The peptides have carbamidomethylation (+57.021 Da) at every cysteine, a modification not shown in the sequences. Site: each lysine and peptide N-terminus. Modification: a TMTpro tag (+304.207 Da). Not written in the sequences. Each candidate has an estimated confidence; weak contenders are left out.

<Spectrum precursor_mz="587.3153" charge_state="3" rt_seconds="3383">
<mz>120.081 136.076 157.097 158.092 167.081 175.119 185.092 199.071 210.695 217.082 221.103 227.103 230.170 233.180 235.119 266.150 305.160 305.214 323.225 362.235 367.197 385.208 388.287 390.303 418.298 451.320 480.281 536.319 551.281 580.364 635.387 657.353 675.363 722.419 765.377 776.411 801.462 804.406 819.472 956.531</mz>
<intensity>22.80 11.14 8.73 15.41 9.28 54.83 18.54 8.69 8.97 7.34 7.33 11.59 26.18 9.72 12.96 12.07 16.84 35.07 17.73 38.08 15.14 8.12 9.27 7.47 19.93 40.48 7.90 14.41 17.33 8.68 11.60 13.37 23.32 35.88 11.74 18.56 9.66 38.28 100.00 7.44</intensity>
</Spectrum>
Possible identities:
1. GPESEHPSVTLFR (99%)
Formula: C72[13C]7H123N19[15N]2O24; Calculated mass: 1758.9225 Da; Precursor mass error: +0.9 ppm; Explained intensity: 70%; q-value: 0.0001; Precursor neutral mass: 1758.924 Da; Order not fixed by the main ion series: P2-S4, T10-F12
Annotation: 819.47 y7, 175.12 y1, 804.41 b5, 362.24 b1, 722.42 y6, 305.21 tag ion, 675.36 b4, 120.08 immonium F, 776.41 a5, 185.09 int. PS, 305.16 y2-NH3, 158.09 y1-NH3, 536.32 y4, 657.35 b4-H2O, 235.12 int. HP, 635.39 y5, 227.10 int. PE, 801.46 y7-H2O, 167.08 int. PS-H2O, 157.10 int. PS-CO, 199.07 int. ES-H2O, 385.21 int. PSVT, 956.53 y8, 217.08 int. ES

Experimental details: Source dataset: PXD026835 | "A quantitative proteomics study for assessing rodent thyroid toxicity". The sample analysed here came from Rattus norvegicus. Recorded for this sample: strain: Wistar (RjHan:WI), male; material: liver; fraction: 2. Protein digestion was performed with trypsin. Fragmentation: HCD; instrument: Q Exactive HF.